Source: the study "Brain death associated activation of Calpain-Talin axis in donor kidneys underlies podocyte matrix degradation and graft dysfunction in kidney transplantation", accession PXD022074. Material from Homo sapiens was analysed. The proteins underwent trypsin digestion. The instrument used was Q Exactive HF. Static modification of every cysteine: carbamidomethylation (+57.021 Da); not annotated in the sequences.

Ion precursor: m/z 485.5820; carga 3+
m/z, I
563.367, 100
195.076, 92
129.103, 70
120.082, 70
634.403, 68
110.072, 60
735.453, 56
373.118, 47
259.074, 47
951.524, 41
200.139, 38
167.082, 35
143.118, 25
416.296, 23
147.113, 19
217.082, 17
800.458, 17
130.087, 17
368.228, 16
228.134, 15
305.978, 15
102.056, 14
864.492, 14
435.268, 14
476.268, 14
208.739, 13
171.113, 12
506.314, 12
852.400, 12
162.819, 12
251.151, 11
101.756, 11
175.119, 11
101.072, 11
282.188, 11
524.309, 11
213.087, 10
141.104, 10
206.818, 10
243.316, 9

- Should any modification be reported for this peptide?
  Yes, as follows: oxidation on M2.

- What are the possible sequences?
  EM[+15.9949]NLSETAFIRK
Posterior probability: 99%

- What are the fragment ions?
  563.367 (y4) | 129.103 (y1-H2O) | 120.082 (immonium F) | 634.403 (y5) | 735.453 (y6) | 373.118 (b3-H2O) | 259.074 (b2-H2O) | 951.524 (y8) | 200.139 (y3-NH3 2+) | 416.296 (y3) | 147.113 (y1) | 217.082 (SE internal) | 130.087 (y1-NH3) | 368.228 (y6 2+) | 228.134 (NL internal) | 102.056 (a1) | 864.492 (y7) | 476.268 (y8 2+) | 282.188 (y4 2+) | 213.087 (b2-CH4SO)

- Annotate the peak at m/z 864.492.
  Peak m/z 864.492 -> y7: the last 7 residues (ETAFIRK), charge 1+.

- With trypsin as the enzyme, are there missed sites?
  Missed after R11; count 1.